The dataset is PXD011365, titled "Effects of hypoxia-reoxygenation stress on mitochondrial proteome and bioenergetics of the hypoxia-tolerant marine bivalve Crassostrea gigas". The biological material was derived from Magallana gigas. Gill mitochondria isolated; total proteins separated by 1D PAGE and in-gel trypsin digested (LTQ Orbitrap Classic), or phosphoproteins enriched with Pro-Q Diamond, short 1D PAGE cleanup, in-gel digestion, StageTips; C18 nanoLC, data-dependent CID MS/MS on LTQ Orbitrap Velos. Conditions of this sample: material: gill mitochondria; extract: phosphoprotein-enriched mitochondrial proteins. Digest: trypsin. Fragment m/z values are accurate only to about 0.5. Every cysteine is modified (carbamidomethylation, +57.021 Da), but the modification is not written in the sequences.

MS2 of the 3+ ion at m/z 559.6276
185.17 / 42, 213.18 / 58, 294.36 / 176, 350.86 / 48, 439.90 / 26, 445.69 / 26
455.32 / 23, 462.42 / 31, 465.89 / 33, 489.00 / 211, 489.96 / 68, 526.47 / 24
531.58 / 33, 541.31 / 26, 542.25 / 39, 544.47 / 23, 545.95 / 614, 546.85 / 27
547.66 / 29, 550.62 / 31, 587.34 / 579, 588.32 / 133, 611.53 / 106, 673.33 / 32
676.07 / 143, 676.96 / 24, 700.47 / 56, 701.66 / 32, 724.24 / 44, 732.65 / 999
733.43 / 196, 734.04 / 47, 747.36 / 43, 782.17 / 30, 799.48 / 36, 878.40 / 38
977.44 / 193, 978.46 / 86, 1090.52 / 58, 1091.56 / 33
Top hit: YNIDQIMVIPEVSR (0.90)
Modifications: none; Monoisotopic mass: 1675.8603 Da; Mass error: +0.4 ppm; Share of listed intensity explained: 51%; Bonds covered: 4 of 13; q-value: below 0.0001; Neutral mass: 1675.861 Da
Annotation: y5 (587.34), y5^2 (294.36), y6^2 (350.86), y7 (799.48), y8^2 (465.89), b6 (747.36), b7 (878.40), b7^2 (439.90), b8 (977.44), b8^2 (489.00), b9 (1090.52), b9^2 (545.95), y5 13C (588.32), b8 13C (978.46), b9 13C (1091.56)